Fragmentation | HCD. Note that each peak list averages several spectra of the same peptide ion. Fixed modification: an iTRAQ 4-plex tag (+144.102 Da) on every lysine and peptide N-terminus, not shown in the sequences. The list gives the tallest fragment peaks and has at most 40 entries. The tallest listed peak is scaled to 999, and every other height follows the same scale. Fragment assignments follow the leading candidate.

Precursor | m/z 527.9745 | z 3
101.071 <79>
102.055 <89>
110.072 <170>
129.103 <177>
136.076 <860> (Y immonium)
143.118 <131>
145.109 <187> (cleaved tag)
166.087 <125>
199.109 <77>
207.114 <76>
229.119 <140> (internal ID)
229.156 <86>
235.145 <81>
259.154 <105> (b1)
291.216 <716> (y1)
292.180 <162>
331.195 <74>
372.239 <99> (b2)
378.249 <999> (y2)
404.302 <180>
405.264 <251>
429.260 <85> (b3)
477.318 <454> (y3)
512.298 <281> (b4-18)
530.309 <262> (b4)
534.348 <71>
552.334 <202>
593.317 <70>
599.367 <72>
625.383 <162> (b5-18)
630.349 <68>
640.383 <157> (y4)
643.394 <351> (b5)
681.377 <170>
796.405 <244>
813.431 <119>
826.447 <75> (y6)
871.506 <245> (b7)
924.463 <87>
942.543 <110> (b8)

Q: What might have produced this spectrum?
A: NIGTLIDAYVSK, confident

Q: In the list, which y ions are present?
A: y1, y2, y3, y4 and y6.

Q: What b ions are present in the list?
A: b1, b2, b3, b4, b5, b7 and b8.